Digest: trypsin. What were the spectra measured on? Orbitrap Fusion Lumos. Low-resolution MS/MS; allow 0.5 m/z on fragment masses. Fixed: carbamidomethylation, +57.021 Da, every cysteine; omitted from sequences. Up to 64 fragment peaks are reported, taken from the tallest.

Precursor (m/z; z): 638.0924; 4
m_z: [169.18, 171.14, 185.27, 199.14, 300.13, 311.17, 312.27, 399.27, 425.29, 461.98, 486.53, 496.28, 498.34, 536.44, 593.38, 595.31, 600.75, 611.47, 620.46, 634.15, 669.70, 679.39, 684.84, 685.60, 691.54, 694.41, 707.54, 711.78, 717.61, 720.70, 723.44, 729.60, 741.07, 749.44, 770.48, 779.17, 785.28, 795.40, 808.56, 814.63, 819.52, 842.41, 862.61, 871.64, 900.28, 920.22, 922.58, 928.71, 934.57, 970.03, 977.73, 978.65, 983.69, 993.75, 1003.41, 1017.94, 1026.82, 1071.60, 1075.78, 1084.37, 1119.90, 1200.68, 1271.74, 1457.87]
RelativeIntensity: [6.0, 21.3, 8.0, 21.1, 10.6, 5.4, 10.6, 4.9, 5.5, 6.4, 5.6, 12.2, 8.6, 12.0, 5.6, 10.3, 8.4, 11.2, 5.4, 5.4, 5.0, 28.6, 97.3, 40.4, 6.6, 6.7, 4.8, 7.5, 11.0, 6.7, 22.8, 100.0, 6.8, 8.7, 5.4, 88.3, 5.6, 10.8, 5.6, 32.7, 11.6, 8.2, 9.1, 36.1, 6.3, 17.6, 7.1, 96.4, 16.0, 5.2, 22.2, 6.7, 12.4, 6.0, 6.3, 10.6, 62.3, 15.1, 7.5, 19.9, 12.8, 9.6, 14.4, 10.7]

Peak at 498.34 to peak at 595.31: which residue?
They sit 96.97 apart, and that matches proline (P) (residue mass 97.05).

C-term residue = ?
Arginine [R].

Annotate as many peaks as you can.
y5 (691.54); y6 (819.52); y7 (934.57); y8 (1071.60); y8²⁺ (536.44); y9 (1200.68); y9²⁺ (600.75); y10 (1271.74); y12 (1457.87); y12²⁺ (729.60); y13²⁺ (779.17); y14²⁺ (814.63); y15²⁺ (871.64); y16²⁺ (928.71); y18²⁺ (1026.82); y18³⁺ (684.84); y19²⁺ (1084.37); y19³⁺ (723.44); y20²⁺ (1119.90); b2 (199.14); b3 (312.27); b5 (498.34); b6 (595.31); b7 (694.41); b9 (922.58); b10 (993.75); b19²⁺ (1003.41); y15-H2O²⁺ (862.61); a2 (171.14)

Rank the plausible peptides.
1. VVIADPVNNAVSVAEHDQFLKQR, confident